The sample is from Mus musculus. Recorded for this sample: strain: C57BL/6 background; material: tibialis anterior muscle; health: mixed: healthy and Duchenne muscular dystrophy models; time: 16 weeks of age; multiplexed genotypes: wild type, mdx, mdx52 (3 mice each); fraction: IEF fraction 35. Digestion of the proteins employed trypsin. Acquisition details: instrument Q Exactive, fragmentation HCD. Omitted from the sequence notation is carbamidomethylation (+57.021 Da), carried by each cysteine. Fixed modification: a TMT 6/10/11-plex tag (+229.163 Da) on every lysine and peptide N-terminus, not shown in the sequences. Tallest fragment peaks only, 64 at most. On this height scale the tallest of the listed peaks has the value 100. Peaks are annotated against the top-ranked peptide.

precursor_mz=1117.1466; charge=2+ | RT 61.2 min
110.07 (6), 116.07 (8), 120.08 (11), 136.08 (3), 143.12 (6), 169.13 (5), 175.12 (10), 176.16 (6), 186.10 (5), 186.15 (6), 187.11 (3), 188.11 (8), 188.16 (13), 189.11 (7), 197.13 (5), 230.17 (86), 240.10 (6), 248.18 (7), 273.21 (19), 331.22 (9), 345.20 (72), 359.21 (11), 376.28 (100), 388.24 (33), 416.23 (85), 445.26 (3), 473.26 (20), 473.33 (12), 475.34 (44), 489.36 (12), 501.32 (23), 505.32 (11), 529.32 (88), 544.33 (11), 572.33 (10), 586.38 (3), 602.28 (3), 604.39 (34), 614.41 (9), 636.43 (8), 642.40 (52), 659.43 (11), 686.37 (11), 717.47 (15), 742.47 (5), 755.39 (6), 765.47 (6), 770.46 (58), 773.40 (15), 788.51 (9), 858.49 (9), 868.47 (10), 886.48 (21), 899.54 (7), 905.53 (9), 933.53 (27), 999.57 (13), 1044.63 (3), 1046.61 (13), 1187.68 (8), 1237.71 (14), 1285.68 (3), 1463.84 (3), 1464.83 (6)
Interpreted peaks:
mz,ion
136.08,immonium Y
230.17,whole tag
345.20,b_1
376.28,y_1
388.24,a_2
416.23,b_2
475.34,y_2
501.32,a_3
529.32,b_3
586.38,y_3-H2O
604.39,y_3
614.41,a_4
642.40,b_4
717.47,y_4
742.47,a_5
770.46,b_5
788.51,y_5
899.54,y_6-NH3
905.53,a_6
933.53,b_6
1044.63,y_7
1046.61,b_7
1187.68,y_8
1463.84,y_10
Peptide: DALLQYLE[Methyl]QQALEVK - 90%
Calculated mass: 2232.2771 Da
Matched intensity: 68%
Source protein: Tropomodulin-4 (Tmod4, Q9JLH8)
Position in protein: 66-80
Organism: Mus musculus
Precursor neutral mass: 2232.279 Da
Residues whose order the peaks leave open: none